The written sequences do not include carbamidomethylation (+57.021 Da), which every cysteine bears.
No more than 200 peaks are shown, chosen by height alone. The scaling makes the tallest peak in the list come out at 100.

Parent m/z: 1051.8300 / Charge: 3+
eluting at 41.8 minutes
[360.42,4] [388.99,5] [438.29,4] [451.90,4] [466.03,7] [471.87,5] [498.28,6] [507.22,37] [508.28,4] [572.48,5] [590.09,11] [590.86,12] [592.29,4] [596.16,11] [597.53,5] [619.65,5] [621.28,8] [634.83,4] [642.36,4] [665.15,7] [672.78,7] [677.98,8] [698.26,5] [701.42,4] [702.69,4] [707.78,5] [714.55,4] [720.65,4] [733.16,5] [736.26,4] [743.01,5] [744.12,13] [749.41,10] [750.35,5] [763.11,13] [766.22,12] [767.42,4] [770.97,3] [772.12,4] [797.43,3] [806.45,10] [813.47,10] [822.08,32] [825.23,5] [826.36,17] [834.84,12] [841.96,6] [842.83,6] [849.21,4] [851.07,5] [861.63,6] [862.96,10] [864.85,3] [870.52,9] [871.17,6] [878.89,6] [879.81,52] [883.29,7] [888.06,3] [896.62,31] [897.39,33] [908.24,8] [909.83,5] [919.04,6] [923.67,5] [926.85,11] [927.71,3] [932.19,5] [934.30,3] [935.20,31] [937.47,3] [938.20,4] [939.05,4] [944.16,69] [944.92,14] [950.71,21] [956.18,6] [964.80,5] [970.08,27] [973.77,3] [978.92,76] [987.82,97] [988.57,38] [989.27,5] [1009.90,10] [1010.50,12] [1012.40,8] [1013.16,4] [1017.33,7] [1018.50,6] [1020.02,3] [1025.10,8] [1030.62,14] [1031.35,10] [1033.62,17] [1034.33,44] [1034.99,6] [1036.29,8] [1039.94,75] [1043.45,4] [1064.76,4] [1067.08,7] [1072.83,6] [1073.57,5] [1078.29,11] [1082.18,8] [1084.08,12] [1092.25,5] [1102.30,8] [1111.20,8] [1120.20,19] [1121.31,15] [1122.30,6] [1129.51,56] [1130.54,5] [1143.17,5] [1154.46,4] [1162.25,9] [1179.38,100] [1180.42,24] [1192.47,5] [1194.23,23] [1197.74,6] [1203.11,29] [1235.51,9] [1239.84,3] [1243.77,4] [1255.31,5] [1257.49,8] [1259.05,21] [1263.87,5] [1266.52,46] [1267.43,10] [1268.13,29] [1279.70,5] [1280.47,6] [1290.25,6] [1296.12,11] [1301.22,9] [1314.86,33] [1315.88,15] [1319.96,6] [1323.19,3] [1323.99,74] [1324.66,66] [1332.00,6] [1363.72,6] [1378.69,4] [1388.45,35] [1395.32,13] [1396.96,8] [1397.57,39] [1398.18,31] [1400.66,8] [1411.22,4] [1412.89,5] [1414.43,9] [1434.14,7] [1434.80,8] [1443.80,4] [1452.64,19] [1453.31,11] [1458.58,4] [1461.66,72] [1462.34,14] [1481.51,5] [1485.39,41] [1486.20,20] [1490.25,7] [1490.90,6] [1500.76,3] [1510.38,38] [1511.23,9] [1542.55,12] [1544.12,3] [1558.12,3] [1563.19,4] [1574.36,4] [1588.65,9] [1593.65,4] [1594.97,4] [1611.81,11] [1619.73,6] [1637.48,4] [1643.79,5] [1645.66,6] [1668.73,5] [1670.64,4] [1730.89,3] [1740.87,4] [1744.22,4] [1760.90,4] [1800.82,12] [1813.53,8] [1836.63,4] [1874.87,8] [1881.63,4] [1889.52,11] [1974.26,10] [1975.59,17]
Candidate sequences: {"AMAAGGHAVMLGSM[Oxidation]LAGTDESPGEFEIFQGR": "65%", "AMAAGGHAVM[Oxidation]LGSMLAGTDESPGEFEIFQGR": "30%"}
The site of the modification is ambiguous.
Protein match: Inosine-5'-monophosphate dehydrogenase (guaB, A0A2T5IIF9) | Taxon: Trichococcus patagoniensis | Neutral mass: 3152.468 Da
Labelled peaks for the leading candidate: 1179.38: y10+, 987.82: b21++, 1323.99: b27++, 1461.66: b29++, 944.16: b20++, 1129.51: b24++ or y21++, 879.81: b19++, 1266.52: y11+, 1485.39: b16+, 1397.57: b28++, 1510.38: y13+, 507.22: y4+, 897.39: b10+, 822.08: b18++, 896.62: y7+, 1203.11: b25++, 1180.42: y10+ 13C, 1194.23: b25-H2O++ or y22++, 1486.20: b16+ 13C, 1452.64: b29-H2O++, 1010.50: b11+, 1542.55: b17+, 834.84: y15++, 766.22: b9+, 1611.81: y14+, 926.85: y17++, 596.16: b7+, 749.41: y6+, 813.47: b18-H2O++, 806.45: y14++, 1414.43: b15+, 1511.23: y13+ 13C, 870.52: y16++, 1036.29: b22++, 1643.79: b18+, 1668.73: y15+, 750.35: y6+ 13C, 1154.46: b13+, 1593.65: y14-H2O+, 508.28: y4+ 13C

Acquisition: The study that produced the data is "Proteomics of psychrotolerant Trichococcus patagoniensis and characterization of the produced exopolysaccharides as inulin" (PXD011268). Species: Trichococcus patagoniensis. Recorded for this sample: strain: DSM 18806T; material: cells; treatment: growth at 30 °C; extract: French press lysate, in-gel tryptic digest; fraction: gel slice b. Enzyme used for proteolysis: trypsin. MS/MS on LTQ Orbitrap, fragmentation by CID. Fragment masses are of low resolution, good to about 0.5 m/z.